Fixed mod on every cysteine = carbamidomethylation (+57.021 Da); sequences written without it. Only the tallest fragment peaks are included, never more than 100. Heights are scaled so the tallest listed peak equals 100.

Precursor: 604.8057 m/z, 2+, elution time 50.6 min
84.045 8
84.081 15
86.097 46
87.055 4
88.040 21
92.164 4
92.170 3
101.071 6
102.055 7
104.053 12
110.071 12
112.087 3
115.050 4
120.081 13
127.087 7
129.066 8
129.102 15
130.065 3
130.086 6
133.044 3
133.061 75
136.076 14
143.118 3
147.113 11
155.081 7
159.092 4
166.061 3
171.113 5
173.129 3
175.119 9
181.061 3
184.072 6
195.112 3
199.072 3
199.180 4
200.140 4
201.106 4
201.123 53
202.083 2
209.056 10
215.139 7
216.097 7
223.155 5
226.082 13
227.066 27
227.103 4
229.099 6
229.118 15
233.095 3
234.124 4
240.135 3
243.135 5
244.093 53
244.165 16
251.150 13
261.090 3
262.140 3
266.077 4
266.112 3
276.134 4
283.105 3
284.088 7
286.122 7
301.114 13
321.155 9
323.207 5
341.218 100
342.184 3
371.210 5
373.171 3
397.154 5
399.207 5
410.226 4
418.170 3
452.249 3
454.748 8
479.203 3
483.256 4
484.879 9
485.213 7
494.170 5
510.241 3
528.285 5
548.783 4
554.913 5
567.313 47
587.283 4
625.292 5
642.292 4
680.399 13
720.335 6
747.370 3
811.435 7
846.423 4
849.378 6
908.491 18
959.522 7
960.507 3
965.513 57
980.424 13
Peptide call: DQGPMLPEPPK (very high, 99%)
Mods: none
Error: +5.1 ppm
Bond coverage: 8 of 10
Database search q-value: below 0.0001
Residues whose order the peaks leave open: D1-Q2, P7-E8
Matched peaks: 147.113 [y1 +K]; 244.165 [y2 +P]; 341.218 [y3 +P]; 567.313 [y5 +PE]; 680.399 [y6 +L]; 811.435 [y7 +M]; 908.491 [y8 +P]; 454.748 [y8^2]; 965.513 [y9 +G]; 483.256 [y9^2]; 244.093 [b2 +DQ]; 301.114 [b3 +G]; 642.292 [b6 +PML]; 129.102 [y1-H2O]; 130.086 [y1-NH3]; 323.207 [y3-H2O]; 452.249 [y4-H2O]; 226.082 [b2-H2O]; 227.066 [b2-NH3]; 283.105 [b3-H2O]; 284.088 [b3-NH3]; 88.040 [a1]; 216.097 [a2]; 127.087 [GP-CO internal]; 155.081 [GP internal]; 195.112 [PP internal]; 201.106 [PM-CO internal]; 227.103 [PE internal]; 229.099 [PM internal]; 286.122 [GPM internal]; 342.184 [PML internal]; 399.207 [GPML internal]; 84.045 [E-H2O immonium]; 84.081 [K-NH3 immonium]; 86.097 [L/I immonium]; 101.071 [Q immonium]; 102.055 [E immonium]; 104.053 [M immonium]

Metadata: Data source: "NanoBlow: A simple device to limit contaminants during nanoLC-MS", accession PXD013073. Sample source (organism): Mus musculus. Digestion protease: trypsin. How were the spectra acquired? On Q Exactive, using HCD.